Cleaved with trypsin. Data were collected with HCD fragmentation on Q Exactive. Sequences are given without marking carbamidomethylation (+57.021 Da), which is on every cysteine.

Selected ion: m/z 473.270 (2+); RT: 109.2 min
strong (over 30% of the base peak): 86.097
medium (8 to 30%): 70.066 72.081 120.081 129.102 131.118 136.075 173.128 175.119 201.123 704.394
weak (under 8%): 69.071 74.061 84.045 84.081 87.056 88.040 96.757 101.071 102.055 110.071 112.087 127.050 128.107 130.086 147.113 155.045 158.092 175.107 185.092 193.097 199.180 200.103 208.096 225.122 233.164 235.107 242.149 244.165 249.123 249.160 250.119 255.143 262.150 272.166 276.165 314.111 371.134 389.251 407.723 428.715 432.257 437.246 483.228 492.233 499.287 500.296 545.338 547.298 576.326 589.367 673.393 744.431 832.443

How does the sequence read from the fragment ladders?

Precursor neutral mass is 944.525 Da (m/z 473.270, charge state 2+).

y ladder as read from the C-terminus, with water plus a proton (19.018) as the base:
y1 175.119: +156.101 = R
y2 276.165: +101.046 = T
y3 389.251: +113.086 = L/I
y5 589.367: +200.116 = a gap that could be L/I + S, or T + V
y6 704.394: +115.027 = D
y7 832.443: +128.049 = Q
From the end of the y ladder to the whole peptide (MH+): 113.09 = L/I

Result: LQD{200.116}LTR, incomplete where a mass is shown. Leu and Ile weigh the same, so both are written L.

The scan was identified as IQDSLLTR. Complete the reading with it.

200.116 = SL (calculated 200.116)
Total: 944.529 Da calculated, 944.525 Da from the precursor.

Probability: 98%
Fragment annotation: imm(T) at 74.061, imm(Q-NH3) at 84.045, imm(L/I) at 86.097, imm(D) at 88.040, imm(Q) at 101.071, imm(R-NH3) at 112.087, y1-NH3+ at 158.092, y1+ at 175.119, b2-NH3+ at 225.122, b2+ at 242.149, y2+ at 276.165, y3+ at 389.251, y7-H2O++ at 407.723, y5+ at 589.367, y6+ at 704.394, y7+ at 832.443